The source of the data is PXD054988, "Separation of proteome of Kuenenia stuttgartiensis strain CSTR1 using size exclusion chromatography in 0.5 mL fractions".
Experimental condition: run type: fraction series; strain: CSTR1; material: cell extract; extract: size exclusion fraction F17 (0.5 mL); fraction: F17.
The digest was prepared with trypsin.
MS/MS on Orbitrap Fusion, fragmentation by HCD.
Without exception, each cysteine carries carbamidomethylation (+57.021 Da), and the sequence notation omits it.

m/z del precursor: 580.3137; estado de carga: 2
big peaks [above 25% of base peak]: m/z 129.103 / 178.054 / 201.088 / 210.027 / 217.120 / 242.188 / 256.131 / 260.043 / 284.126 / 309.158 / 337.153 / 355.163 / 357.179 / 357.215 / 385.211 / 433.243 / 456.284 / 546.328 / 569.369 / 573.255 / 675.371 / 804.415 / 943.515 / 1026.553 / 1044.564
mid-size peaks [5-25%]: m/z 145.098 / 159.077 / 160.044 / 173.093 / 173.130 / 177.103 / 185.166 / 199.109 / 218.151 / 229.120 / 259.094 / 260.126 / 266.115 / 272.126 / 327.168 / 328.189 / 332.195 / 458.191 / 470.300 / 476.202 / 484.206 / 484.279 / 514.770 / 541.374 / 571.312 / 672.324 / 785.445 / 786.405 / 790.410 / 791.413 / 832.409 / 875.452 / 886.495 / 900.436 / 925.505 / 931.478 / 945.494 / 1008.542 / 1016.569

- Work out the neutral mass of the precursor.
  1158.613 Da, which is the difference m/z − 1.00728 multiplied by 2.

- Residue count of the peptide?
  It contains 11 residues.

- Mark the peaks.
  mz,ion
217.120,y2
242.188,b2
357.215,b3
470.300,b4
569.369,b5
785.445,b7
886.495,b8
943.515,b9
1044.564,b10
199.109,y2-H2O
256.131,y3-H2O
357.179,y4-H2O
573.255,y6-H2O
672.324,y7-H2O
900.436,y9-H2O
514.770,y10-H2O++
925.505,b9-H2O
1026.553,b10-H2O
541.374,a5
1016.569,a10
571.312,precursor-H2O++
260.126,int(TGT)
328.189,int(DIV)
456.284,int(KDIV)

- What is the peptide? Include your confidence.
  IKDIVSETGTP
Chance of being right: 0.99